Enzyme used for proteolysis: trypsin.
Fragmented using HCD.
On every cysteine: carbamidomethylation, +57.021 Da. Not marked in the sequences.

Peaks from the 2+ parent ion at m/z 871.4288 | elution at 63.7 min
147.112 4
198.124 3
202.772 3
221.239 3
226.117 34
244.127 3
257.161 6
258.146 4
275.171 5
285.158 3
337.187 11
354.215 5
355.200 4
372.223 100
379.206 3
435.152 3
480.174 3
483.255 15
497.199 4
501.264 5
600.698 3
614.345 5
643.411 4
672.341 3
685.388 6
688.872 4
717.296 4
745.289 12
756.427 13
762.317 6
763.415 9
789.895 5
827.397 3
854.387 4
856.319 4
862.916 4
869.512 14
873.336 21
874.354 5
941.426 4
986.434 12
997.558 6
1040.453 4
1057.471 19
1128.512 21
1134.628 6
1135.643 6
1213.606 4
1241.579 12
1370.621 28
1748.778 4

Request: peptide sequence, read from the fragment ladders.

A precursor at m/z 871.4288 with charge 2+ means a neutral mass of 1740.843 Da.

y ions, from the C-terminus, starting at water plus a proton (19.018):
y1 147.112: +128.094 = K
y2 275.171: +128.059 = Q
y3 372.223: +97.052 = P
y4 501.264: +129.041 = E
y5 614.345: +113.081 = L/I
y6 685.388: +71.043 = A
y7 756.427: +71.039 = A
y8 869.512: +113.085 = L/I
y9 997.558: +128.046 = Q
y10 1134.628: +137.070 = H
Remaining mass between the last y ion and MH+: 607.22 = a gap, left open

b ladder (N-terminus first), start = proton (1.007):
b(n) 480.174: +479.167 = a gap, left open
b(n) 745.289: +265.115 = possibly H + Q (order not shown)
b(n) 873.336: +128.047 = Q
b(n) 986.434: +113.098 = L/I
b(n) 1057.471: +71.037 = A
b(n) 1128.512: +71.041 = A
b(n) 1241.579: +113.067 = L/I
b(n) 1370.621: +129.042 = E
Between the last b ion and the whole peptide (MH+ - H2O): 353.22 = a gap, left open

The complement of y 1134.628 lies 128.06 from b 480.174: Q

Reading, N- to C-terminus: (479.167 Da)QHQLAALEPQK (unresolved stretches are given as masses). L = Leu or Ile.

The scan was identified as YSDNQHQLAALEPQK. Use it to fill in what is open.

479.167 = YSDN (calculated 479.165)
Whole peptide: calculated 1740.843 Da, measured 1740.843.

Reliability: confident
Labelled peaks:
y1 147.11
int(PQ-CO) 198.12
int(PQ) 226.12
y2-H2O 257.16
y2-NH3 258.15
y2 275.17
y3-H2O 354.22
y3-NH3 355.20
y3 372.22
int(HQL) 379.21
b4 480.17
y4-H2O 483.26
y4 501.26
y5 614.35
y6 685.39
y12++ 688.87
a6 717.30
b6 745.29
y7 756.43
y14++ 789.90
b7-NH3 856.32
parent-NH3++ 862.92
y8 869.51
b7 873.34
b8 986.43
y9 997.56
b9-NH3 1040.45
b9 1057.47
b10 1128.51
y10 1134.63
b11 1241.58
b12 1370.62